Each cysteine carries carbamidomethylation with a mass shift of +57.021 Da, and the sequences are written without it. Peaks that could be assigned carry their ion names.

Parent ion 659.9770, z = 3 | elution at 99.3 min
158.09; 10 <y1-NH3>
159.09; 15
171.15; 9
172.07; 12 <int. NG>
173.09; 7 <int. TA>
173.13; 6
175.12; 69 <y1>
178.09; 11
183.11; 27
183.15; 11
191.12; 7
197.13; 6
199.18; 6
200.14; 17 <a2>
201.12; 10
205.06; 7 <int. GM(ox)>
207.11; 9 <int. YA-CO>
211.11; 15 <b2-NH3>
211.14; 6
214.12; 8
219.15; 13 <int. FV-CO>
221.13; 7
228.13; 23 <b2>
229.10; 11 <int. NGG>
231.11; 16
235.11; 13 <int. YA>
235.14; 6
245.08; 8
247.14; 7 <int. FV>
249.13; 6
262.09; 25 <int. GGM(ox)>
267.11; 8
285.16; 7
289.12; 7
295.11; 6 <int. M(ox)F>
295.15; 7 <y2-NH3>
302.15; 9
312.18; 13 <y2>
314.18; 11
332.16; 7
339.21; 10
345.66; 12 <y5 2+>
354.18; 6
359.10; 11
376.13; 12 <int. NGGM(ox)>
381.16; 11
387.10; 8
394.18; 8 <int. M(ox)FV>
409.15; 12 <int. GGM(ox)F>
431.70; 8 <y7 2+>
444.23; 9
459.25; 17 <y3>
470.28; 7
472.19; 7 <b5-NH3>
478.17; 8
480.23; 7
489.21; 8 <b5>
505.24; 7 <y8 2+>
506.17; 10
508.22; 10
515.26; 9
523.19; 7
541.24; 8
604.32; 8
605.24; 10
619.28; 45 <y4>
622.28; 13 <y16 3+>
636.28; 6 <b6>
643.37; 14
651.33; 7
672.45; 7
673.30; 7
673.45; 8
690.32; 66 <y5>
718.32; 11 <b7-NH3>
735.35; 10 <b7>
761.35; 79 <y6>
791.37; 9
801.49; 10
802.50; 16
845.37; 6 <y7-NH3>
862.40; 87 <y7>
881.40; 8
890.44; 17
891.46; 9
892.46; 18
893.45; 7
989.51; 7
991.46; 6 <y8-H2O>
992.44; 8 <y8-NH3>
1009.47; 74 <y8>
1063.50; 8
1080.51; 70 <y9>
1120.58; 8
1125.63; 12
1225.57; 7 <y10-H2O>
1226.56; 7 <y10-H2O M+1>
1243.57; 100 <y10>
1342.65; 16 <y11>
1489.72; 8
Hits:
  INGGM(ox)FVYAFTAACFHR - 0.99
Share of listed intensity explained: 64%; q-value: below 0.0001; Observed mass: 1976.909 Da; Residues whose order the peaks leave open: G3-M5

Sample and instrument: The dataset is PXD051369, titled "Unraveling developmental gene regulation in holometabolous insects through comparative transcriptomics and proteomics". The sample originates from Bombyx mori. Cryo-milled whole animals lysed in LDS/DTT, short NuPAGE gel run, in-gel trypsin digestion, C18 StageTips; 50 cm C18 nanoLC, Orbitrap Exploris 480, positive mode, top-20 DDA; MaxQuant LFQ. The proteins had been digested by trypsin. Peptides were fragmented with HCD and the spectra were recorded on Orbitrap Exploris 480.